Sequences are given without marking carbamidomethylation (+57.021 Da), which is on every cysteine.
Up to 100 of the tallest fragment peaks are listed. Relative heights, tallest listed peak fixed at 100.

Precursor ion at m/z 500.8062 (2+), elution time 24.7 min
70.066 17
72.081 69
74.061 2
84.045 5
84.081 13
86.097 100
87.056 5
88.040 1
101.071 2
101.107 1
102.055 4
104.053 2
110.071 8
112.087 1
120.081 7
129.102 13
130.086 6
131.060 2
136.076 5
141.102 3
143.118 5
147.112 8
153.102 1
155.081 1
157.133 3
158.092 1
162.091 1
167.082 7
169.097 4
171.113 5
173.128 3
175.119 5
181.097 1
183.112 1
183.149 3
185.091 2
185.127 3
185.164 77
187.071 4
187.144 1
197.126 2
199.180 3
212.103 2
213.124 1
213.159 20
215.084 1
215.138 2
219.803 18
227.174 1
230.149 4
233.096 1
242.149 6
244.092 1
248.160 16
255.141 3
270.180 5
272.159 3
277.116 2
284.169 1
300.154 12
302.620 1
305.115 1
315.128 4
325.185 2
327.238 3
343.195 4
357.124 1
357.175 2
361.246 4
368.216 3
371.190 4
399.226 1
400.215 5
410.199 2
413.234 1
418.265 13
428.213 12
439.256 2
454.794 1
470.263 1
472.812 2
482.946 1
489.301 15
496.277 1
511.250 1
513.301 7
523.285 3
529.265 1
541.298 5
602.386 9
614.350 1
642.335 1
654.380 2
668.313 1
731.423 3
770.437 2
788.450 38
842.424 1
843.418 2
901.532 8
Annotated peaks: 147.112 -> y1 +K; 248.160 -> y2 +T; 361.246 -> y3 +I; 418.265 -> y4 +G; 489.301 -> y5 +A; 602.386 -> y6 +I; 731.423 -> y7 +E; 788.450 -> y8 +G; 901.532 -> y9 +L; 213.159 -> b2 +VL; 270.180 -> b3 +G; 399.226 -> b4 +E; 129.102 -> y1-H2O; 130.086 -> y1-NH3; 230.149 -> y2-H2O; 770.437 -> y8-H2O; 185.164 -> a2; 143.118 -> LG-CO internal; 157.133 -> IA-CO internal; 171.113 -> LG internal; 185.127 -> IA internal; 187.071 -> GE internal; 187.144 -> IT-CO internal; 197.126 -> IT-H2O internal; 215.138 -> IT internal; 242.149 -> IAG internal; 272.159 -> GIT internal; 300.154 -> LGE internal; 343.195 -> AGIT internal; 371.190 -> GEIA internal; 72.081 -> V immonium; 74.061 -> T immonium; 84.045 -> E-H2O immonium; 84.081 -> K-NH3 immonium; 86.097 -> L/I immonium; 101.107 -> K immonium; 102.055 -> E immonium
Possible identities:
#1 VLGEIAGITK | 99%
Theoretical neutral mass: 999.5964 Da | Intensity explained: 72% | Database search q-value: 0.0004 | Species: Plasmodium falciparum | Measured neutral mass: 999.598 Da

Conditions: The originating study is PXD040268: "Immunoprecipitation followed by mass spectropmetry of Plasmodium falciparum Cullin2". The sample was sourced from Plasmodium falciparum 3D7. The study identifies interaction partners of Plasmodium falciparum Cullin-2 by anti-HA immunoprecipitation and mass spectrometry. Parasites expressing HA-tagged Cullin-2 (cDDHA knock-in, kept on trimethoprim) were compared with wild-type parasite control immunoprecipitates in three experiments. Conditions of this sample: material: asexual blood-stage parasites (saponin-isolated); genotype: PfCullin-2-cDDHA knock-in (HA-tagged); treatment: bait PfCullin-2-HA; extract: anti-HA immunoprecipitate. Digestion of the proteins employed trypsin. Which instrument and fragmentation? Q Exactive HF and HCD.